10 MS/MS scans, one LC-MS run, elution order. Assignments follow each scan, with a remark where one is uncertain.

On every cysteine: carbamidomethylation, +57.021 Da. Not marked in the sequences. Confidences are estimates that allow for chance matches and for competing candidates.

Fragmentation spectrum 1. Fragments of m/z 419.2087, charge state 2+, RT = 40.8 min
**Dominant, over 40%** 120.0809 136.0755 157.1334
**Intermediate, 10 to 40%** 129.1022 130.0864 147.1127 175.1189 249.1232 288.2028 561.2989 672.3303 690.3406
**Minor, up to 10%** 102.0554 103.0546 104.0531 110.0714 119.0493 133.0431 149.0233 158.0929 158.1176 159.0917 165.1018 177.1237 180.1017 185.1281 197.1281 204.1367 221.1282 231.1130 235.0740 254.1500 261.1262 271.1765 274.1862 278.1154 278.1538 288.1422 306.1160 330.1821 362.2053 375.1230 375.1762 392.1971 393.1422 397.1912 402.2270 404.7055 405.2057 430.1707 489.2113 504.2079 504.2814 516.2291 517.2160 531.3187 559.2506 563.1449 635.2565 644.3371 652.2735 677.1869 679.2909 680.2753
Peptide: FT[Formyl]GSEIR
Assignment confidence: 65%
Could also be: [Formyl]-FTGSEIR - 15%; FTGS[Formyl]EIR - 5%
Peak identities (first sequence): 102.0554 -> immonium E, 120.0809 -> immonium F, 158.0929 -> y1-NH3, 175.1189 -> y1, 249.1232 -> a2, 271.1765 -> y2-NH3, 288.2028 -> y2, 504.2814 -> y4, 561.2989 -> y5, 672.3303 -> y6-H2O, 690.3406 -> y6

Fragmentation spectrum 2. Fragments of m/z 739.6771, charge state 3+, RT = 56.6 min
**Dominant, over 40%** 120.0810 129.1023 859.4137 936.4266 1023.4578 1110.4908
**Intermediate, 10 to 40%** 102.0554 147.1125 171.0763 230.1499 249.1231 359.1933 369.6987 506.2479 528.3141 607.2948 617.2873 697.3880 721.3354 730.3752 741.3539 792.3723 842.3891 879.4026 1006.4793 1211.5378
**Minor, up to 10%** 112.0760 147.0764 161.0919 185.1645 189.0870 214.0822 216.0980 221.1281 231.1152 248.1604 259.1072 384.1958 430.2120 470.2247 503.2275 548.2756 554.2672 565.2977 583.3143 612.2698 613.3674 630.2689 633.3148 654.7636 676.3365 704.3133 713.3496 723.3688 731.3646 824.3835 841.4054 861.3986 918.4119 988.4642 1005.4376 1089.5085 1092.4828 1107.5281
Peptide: TKSENGLEFTSSGSANTET[Formyl]TK
Assignment confidence: 80%
Could also be: TKSENGLEFTSSGSANTETT[Formyl]K - 5%
Protein: Non-selective voltage-gated ion channel VDAC1 (Vdac1, Q60932)
Peak identities (first sequence): 102.0554 -> immonium E, 120.0810 -> immonium F, 129.1023 -> y1-H2O, 147.1125 -> y1, 161.0919 -> TS-CO internal, 171.0763 -> TS-H2O internal, 189.0870 -> TS internal, 216.0980 -> NT internal, 221.1281 -> FT-CO internal, 230.1499 -> b2, 248.1604 -> y2, 249.1231 -> FT internal, 359.1933 -> y3-H2O, 430.2120 -> b8 2+, 503.2275 -> y10-H2O 2+, 506.2479 -> y4, 554.2672 -> b10 2+, 607.2948 -> y5, 617.2873 -> b6, 704.3133 -> y6-NH3, 713.3496 -> b7-NH3, 721.3354 -> y6, 730.3752 -> b7, 792.3723 -> y7, 841.4054 -> b8-H2O, 842.3891 -> b8-NH3, 859.4137 -> b8, 861.3986 -> y8-H2O, 879.4026 -> y8, 918.4119 -> y9-H2O, 936.4266 -> y9, 988.4642 -> b9-H2O, 1006.4793 -> b9, 1023.4578 -> y10, 1092.4828 -> y11-H2O, 1107.5281 -> b10, 1110.4908 -> y11, 1211.5378 -> y12

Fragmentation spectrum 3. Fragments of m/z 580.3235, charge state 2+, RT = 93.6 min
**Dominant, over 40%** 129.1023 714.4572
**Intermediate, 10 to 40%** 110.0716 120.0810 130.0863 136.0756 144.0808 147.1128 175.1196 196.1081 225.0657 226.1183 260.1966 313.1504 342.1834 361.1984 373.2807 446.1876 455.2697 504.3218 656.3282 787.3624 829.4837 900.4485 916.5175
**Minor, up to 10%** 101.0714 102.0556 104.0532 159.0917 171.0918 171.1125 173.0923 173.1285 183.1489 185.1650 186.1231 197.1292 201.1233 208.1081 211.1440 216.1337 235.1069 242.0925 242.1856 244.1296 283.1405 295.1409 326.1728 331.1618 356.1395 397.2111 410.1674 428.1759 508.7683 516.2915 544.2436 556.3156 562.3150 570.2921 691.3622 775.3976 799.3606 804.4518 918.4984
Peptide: [Formyl]-SKSDPIMLLK
Assignment confidence: 85%
Modified residues: formylation on the N-terminus | Chemical formula: C51H90N12O16S | Bond coverage: 7 of 9 | Protein: Pyruvate dehydrogenase E1 component subunit alpha, somatic form, mitochondrial (Pdha1, P35486)
Peak identities: 104.0532 -> immonium M, 129.1023 -> y1-H2O, 130.0863 -> y1-NH3, 147.1128 -> y1, 216.1337 -> a2, 226.1183 -> b2-H2O, 242.1856 -> y2-H2O, 244.1296 -> b2, 260.1966 -> y2, 313.1504 -> b3-H2O, 326.1728 -> DPI internal, 331.1618 -> b3, 342.1834 -> PIM internal, 373.2807 -> y3, 428.1759 -> b4-H2O, 446.1876 -> b4, 455.2697 -> PIML internal, 504.3218 -> y4, 656.3282 -> b6, 714.4572 -> y6, 787.3624 -> b7, 829.4837 -> y7, 900.4485 -> b8, 916.5175 -> y8

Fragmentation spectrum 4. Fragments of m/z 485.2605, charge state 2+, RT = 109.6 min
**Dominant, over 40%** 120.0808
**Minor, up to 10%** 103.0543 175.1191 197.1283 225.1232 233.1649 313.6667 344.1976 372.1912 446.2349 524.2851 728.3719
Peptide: QLAPNK[Formyl]DR
Assignment confidence: 40%
Peak identities: 175.1191 -> y1, 225.1232 -> b2-NH3, 446.2349 -> y3, 524.2851 -> b5, 728.3719 -> y6

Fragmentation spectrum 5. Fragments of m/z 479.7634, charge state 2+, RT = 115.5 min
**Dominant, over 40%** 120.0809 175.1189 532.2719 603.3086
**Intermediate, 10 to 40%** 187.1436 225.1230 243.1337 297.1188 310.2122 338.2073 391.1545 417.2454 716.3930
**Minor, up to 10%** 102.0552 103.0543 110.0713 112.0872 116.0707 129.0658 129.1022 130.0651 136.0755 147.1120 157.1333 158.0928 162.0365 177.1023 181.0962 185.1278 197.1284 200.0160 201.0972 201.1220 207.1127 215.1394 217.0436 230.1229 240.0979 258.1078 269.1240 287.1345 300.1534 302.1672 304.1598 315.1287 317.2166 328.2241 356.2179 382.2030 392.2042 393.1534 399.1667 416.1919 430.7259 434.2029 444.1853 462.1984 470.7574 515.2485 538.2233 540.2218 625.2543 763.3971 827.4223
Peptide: [Formyl]-LTLADIER
Assignment confidence: 75%
Could also be: LT[Formyl]LADIER - 15%
Protein: Electrogenic aspartate/glutamate antiporter SLC25A12, mitochondrial (Slc25a12, Q8BH59)
Peak identities (first sequence): 102.0552 -> immonium E, 112.0872 -> immonium R-NH3, 157.1333 -> LA-CO internal, 158.0928 -> y1-NH3, 175.1189 -> y1, 185.1278 -> LA internal, 215.1394 -> a2, 225.1230 -> b2-H2O, 243.1337 -> b2, 287.1345 -> y2-NH3, 300.1534 -> LAD internal, 304.1598 -> y2, 328.2241 -> a3, 338.2073 -> b3-H2O, 356.2179 -> b3, 417.2454 -> y3, 470.7574 -> precursor-H2O 2+, 515.2485 -> y4-NH3, 532.2719 -> y4, 603.3086 -> y5, 716.3930 -> y6

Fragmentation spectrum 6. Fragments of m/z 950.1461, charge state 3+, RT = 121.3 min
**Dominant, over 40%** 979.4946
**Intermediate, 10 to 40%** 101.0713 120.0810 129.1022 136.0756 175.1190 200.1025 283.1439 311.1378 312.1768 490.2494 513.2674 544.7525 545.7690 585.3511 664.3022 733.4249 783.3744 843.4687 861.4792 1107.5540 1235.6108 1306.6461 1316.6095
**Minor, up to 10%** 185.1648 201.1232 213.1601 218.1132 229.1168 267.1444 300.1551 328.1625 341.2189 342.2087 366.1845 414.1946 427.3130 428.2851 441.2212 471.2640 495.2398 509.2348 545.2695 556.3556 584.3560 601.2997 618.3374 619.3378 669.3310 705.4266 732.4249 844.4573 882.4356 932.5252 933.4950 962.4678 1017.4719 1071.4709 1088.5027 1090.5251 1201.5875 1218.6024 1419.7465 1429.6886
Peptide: [Formyl]-QKEVNENFAIDLIAQQPVNEVEHR
Assignment confidence: 90%
Modified residues: formylation on the N-terminus | Chemical formula: C123H194N36O42 | Bond coverage: 17 of 23 | Protein: NADH dehydrogenase [ubiquinone] iron-sulfur protein 6, mitochondrial (Ndufs6, P52503)
Peak identities: 101.0713 -> immonium Q, 120.0810 -> immonium F, 175.1190 -> y1, 200.1025 -> AQ internal, 201.1232 -> EV-CO internal, 229.1168 -> EV internal, 267.1444 -> b2-H2O, 300.1551 -> AID internal, 312.1768 -> y2, 328.1625 -> AQQ internal, 414.1946 -> b3, 441.2212 -> y3, 490.2494 -> y8 2+, 509.2348 -> b8 2+, 513.2674 -> b4, 544.7525 -> b9 2+, 545.2695 -> y9-H2O 2+, 545.7690 -> y9-NH3 2+, 601.2997 -> b10 2+, 669.3310 -> y5, 783.3744 -> y6, 882.4356 -> y7, 962.4678 -> y8-NH3, 979.4946 -> y8, 1017.4719 -> b8, 1071.4709 -> b9-NH3, 1088.5027 -> b9, 1090.5251 -> y9-NH3, 1107.5540 -> y9, 1201.5875 -> b10, 1218.6024 -> y10-NH3, 1235.6108 -> y10, 1306.6461 -> y11, 1316.6095 -> b11, 1419.7465 -> y12, 1429.6886 -> b12

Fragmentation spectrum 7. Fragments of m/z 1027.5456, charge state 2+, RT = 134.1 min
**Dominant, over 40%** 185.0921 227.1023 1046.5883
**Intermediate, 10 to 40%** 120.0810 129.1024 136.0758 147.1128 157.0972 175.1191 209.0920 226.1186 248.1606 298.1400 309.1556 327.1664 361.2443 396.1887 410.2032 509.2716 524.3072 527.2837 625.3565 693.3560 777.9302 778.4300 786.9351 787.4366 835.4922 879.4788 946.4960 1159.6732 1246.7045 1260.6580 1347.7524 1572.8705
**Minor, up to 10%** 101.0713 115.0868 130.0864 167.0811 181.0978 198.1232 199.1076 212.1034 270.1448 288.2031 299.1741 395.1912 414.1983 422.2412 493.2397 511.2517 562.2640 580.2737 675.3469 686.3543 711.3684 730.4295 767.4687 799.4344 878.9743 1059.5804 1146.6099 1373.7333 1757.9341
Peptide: [Formyl]-TPAPSPQTSLPNPITYLTK
Assignment confidence: 70%
Could also be: T[Formyl]PAPSPQTSLPNPITYLTK - 15%
Protein: NADH dehydrogenase [ubiquinone] 1 beta subcomplex subunit 10 (Ndufb10, Q9DCS9)
Peak identities (first sequence): 101.0713 -> immonium Q, 129.1024 -> y1-H2O, 130.0864 -> y1-NH3, 136.0758 -> immonium Y, 147.1128 -> y1, 157.0972 -> PS-CO internal, 167.0811 -> PS-H2O internal, 185.0921 -> PS internal, 198.1232 -> PQ-CO internal, 199.1076 -> a2, 209.0920 -> b2-H2O, 212.1034 -> PN internal, 226.1186 -> PQ internal, 227.1023 -> b2, 248.1606 -> y2, 270.1448 -> a3, 298.1400 -> b3, 309.1556 -> PNP internal, 327.1664 -> PQT internal, 361.2443 -> y3, 395.1912 -> b4, 410.2032 -> PSPQ internal, 414.1983 -> SPQT internal, 422.2412 -> LPNP internal, 511.2517 -> PSPQT internal, 524.3072 -> y4, 527.2837 -> PQTSL internal, 625.3565 -> y5, 686.3543 -> PNPITY internal, 777.9302 -> y14-H2O 2+, 778.4300 -> y14-H2O 2+ isotope, 786.9351 -> y14 2+, 787.4366 -> y14 2+ isotope, 835.4922 -> y7, 878.9743 -> y16 2+, 879.4788 -> y16 2+ isotope, 1046.5883 -> y9, 1159.6732 -> y10, 1246.7045 -> y11, 1347.7524 -> y12, 1572.8705 -> y14

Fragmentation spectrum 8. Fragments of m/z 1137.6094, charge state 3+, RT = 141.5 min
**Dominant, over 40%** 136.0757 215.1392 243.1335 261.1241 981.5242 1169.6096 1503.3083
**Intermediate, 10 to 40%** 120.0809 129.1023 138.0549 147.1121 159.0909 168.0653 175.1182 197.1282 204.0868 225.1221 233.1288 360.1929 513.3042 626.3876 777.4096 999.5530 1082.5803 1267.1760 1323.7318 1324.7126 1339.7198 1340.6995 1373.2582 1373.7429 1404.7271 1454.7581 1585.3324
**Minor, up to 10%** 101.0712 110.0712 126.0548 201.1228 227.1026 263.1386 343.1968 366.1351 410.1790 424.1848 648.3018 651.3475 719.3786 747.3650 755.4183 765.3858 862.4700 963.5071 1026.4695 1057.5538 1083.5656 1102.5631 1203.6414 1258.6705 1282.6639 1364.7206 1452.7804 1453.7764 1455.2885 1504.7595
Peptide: EIYPYVIQELRPTLNELGISTPEELGLD[Dehydrated]KV
Assignment confidence: 85%
Modified residues: dehydration on D28 | Chemical formula: C156H248N36O49 | Bond coverage: 17 of 29 | Protein: Cytochrome c oxidase subunit 5A, mitochondrial (Cox5a, P12787)
Peak identities: 101.0712 -> immonium Q, 136.0757 -> immonium Y, 201.1228 -> IS internal, 215.1392 -> a2, 225.1221 -> b2-H2O, 227.1026 -> PE internal, 233.1288 -> YP-CO internal, 243.1335 -> b2, 261.1241 -> YP internal, 263.1386 -> YV internal, 343.1968 -> y3, 360.1929 -> PYV internal, 424.1848 -> YPY internal, 513.3042 -> y5, 626.3876 -> y6, 648.3018 -> b5-H2O, 747.3650 -> b6-H2O, 755.4183 -> y7, 765.3858 -> b6, 963.5071 -> y9-H2O, 981.5242 -> y9, 1082.5803 -> y10, 1169.6096 -> y11, 1258.6705 -> y23-NH3 2+, 1267.1760 -> y23 2+, 1282.6639 -> y12, 1323.7318 -> y24 2+, 1339.7198 -> y13, 1364.7206 -> y25-NH3 2+, 1373.2582 -> y25 2+, 1404.7271 -> b11, 1452.7804 -> y14, 1453.7764 -> y14 isotope, 1454.7581 -> y26 2+, 1503.3083 -> y27 2+

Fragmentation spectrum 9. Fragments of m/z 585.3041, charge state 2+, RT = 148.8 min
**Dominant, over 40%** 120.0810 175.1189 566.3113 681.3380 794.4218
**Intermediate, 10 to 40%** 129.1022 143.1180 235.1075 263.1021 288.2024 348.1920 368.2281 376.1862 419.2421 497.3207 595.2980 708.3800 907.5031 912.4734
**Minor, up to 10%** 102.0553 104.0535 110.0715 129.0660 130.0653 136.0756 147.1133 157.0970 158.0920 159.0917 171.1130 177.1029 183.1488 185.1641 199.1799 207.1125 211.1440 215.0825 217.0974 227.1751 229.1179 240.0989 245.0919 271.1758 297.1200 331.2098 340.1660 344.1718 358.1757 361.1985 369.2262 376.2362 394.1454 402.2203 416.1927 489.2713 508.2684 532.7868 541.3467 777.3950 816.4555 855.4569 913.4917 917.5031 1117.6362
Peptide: [Formyl]-SFLLDFMLR
Assignment confidence: 70%
Could also be: [Formyl]-SFILDFMLR - 15%
Peak identities (first sequence): 104.0535 -> immonium M, 120.0810 -> immonium F, 158.0920 -> y1-NH3, 175.1189 -> y1, 199.1799 -> LL-CO internal, 227.1751 -> LL internal, 229.1179 -> LD internal, 235.1075 -> a2, 245.0919 -> b2-H2O, 263.1021 -> b2, 271.1758 -> y2-NH3, 288.2024 -> y2, 348.1920 -> a3, 358.1757 -> b3-H2O, 376.1862 -> b3, 394.1454 -> DFM internal, 402.2203 -> y3-NH3, 419.2421 -> y3, 489.2713 -> b4, 566.3113 -> y4, 681.3380 -> y5, 777.3950 -> y6-NH3, 794.4218 -> y6, 907.5031 -> y7

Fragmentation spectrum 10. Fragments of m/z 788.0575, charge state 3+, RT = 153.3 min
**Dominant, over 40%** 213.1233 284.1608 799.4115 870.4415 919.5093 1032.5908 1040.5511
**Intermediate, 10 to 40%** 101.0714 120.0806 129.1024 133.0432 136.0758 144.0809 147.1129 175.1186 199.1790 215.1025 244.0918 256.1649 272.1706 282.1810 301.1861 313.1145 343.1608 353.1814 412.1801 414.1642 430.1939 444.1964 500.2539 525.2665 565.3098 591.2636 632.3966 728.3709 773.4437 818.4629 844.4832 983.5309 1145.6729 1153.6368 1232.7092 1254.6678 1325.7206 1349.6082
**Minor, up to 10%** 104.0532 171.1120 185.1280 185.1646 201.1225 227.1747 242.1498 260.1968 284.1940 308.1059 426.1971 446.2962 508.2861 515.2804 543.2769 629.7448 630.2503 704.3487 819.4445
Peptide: [Formyl]-LAACFLDSMATLGLAAYGYGIR
Assignment confidence: 85%
Modified residues: formylation on the N-terminus | Chemical formula: C106H164N26O31S2 | Bond coverage: 16 of 21
Peak identities: 104.0532 -> immonium M, 120.0806 -> immonium F, 133.0432 -> immonium C(cam), 136.0758 -> immonium Y, 171.1120 -> LG internal, 175.1186 -> y1, 185.1280 -> a2, 213.1233 -> b2, 242.1498 -> GLA internal, 256.1649 -> a3, 284.1608 -> b3, 308.1059 -> CF internal, 444.1964 -> b4, 508.2861 -> y4, 565.3098 -> y5, 591.2636 -> b5, 704.3487 -> b6, 728.3709 -> y6, 799.4115 -> y7, 870.4415 -> y8, 983.5309 -> y9, 1040.5511 -> y10, 1153.6368 -> y11, 1254.6678 -> y12, 1325.7206 -> y13

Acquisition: Species of origin: Mus musculus. Sample conditions: genotype: wild type; material: skeletal muscle; extract: integral membrane fraction (carbonate-extracted); time: adult. Peptides were generated by digestion with trypsin.